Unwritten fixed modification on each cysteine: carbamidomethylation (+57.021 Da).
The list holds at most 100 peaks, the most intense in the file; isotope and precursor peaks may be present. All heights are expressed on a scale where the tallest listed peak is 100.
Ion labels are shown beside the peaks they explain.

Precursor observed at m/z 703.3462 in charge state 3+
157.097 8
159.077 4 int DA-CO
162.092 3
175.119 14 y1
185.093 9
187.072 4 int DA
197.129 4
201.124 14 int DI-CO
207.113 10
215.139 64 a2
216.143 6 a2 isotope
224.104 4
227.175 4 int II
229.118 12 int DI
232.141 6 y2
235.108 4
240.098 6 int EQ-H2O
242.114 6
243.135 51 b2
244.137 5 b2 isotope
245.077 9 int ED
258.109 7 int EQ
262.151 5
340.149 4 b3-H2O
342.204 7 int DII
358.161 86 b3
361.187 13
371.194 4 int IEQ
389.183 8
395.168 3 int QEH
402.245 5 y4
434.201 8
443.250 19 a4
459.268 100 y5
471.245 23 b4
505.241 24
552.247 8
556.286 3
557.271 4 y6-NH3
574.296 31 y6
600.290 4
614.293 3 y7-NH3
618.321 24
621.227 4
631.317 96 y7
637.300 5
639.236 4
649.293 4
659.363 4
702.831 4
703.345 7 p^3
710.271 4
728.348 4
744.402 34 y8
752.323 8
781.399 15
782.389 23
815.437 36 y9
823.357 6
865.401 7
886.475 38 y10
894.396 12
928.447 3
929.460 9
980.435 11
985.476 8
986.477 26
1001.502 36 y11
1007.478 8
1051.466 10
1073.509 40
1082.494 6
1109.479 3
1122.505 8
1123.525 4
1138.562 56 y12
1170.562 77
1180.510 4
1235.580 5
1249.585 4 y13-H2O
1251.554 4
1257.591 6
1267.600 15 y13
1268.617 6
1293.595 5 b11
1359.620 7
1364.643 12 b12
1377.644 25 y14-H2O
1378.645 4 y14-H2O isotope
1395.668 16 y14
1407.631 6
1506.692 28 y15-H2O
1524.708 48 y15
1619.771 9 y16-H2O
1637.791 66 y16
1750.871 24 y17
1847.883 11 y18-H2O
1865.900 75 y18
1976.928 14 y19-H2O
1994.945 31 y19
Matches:
* IEDIIEQEHDAALGN[Deamidated]GGLGR (0.99)
Chemical formula: C88H142N26O34
Precursor mass error: -0.7 ppm
Explained intensity: 70%
Bond coverage: 18 of 19
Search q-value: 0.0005
Measured neutral mass: 2107.017 Da
Order not shown by the fragments: G17-L18

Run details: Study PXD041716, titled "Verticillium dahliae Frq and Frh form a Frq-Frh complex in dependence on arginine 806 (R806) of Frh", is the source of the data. The analysed material came from Verticillium dahliae JR2. Peptides were generated by digestion with trypsin. Acquired on Q Exactive HF. Peaks come from MaxQuant's processed lists, in which most multiply charged fragments are given as 1+.